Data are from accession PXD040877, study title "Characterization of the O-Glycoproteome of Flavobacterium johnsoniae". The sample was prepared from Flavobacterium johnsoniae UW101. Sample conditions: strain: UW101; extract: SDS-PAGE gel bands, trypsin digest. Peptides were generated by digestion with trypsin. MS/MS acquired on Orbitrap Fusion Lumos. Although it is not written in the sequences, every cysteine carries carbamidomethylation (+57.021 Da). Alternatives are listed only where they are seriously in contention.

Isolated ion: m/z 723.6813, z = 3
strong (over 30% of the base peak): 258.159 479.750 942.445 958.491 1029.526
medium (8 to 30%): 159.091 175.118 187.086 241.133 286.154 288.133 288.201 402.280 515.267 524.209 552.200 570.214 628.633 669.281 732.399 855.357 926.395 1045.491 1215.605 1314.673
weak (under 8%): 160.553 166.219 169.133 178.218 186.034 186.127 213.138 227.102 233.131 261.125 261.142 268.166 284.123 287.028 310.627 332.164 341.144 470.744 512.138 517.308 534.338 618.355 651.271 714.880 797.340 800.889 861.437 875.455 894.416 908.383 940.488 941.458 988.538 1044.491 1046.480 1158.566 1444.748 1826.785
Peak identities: 958.491 = y8; 258.159 = a2; 479.750 = y8++; 1029.526 = y9; 942.445 = y18++; 1215.605 = y10; 159.091 = imm(W); 855.357 = b9; 402.280 = y3; 628.633 = y18+++; 732.399 = y6; 175.118 = y1; 1314.673 = y11; 515.267 = y9++; 286.154 = b2; 861.437 = y7; 284.123 = int(PGE); 941.458 = y8-NH3; 800.889 = y15++; 341.144 = int(PEN); 227.102 = int(PE); 940.488 = y8-H2O; 517.308 = y4; 618.355 = y5; 470.744 = y8-H2O++
Candidate sequences:
1. WVPGEGGGDVWAPENTDKVR | 0.99
Mods: none
Theoretical neutral mass: 2168.0287 Da
Matched intensity: 62%
Source protein: TonB-dependent receptor (Fjoh_0091, A5FNU5)
Position in protein: 445-464
Organism: Flavobacterium johnsoniae
Observed mass: 2168.022 Da
Order not fixed by the main ion series: W1-V2, P3-E5, G6-D9, K18-V19